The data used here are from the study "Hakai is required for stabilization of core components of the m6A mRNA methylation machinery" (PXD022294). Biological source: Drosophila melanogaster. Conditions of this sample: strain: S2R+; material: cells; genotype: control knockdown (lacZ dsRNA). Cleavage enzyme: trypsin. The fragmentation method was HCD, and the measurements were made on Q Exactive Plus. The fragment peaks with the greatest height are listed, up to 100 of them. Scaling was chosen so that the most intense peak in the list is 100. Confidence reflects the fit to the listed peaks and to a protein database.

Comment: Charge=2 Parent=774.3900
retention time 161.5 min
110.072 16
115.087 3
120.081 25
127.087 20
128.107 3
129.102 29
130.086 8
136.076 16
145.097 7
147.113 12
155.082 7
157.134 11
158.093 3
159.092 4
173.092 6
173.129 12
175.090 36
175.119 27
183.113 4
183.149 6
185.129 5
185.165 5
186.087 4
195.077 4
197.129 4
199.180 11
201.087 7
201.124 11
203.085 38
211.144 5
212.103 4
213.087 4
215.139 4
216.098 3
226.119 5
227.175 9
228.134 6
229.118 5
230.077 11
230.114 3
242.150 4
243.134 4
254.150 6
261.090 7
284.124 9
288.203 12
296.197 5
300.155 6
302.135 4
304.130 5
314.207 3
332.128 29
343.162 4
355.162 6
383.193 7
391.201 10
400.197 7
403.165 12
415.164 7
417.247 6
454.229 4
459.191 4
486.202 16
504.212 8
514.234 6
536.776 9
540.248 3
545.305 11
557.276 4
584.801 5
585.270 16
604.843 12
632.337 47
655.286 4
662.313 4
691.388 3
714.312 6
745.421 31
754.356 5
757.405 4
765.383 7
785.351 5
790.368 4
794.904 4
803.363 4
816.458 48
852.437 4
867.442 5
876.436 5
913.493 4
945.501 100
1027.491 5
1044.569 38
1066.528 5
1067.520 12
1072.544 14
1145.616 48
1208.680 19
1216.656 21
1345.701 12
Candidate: AMEATVEAISQEIR 0.99
Molecular formula: C64H110N18O24S | Calculated mass: 1546.7661 Da | Matched intensity: 62% | Cleavages seen: 12 of 13 | Organism: Drosophila melanogaster | Observed mass: 1546.765 Da | Stretches of unproven order: A1-M2
Peak identities:
945.501: y8
816.458: y7
1145.616: y10
632.337: y5
1044.569: y9
203.085: b2
175.090: a2
745.421: y6
332.128: b3
175.119: y1
1216.656: y11
486.202: b5-H2O
585.270: b6-H2O
173.129: internal TV-CO
403.165: b4
1345.701: y12
288.203: y2
201.124: internal TV
545.305: y4
157.134: internal AI-CO
284.124: internal EAT-H2O
504.212: b5
261.090: internal ME
765.383: p-H2O²⁺
145.097: internal AT-CO
201.087: internal EA
155.082: internal AT-H2O
300.155: internal VEA
417.247: y3
714.312: b7-H2O
173.092: internal AT
785.351: b8-H2O
304.130: a3
229.118: internal VE
185.129: internal AI
803.363: b8
243.134: internal EI
215.139: internal EI-CO
302.135: internal EAT
183.113: internal TV-H2O
158.093: y1-NH3
216.098: internal SQ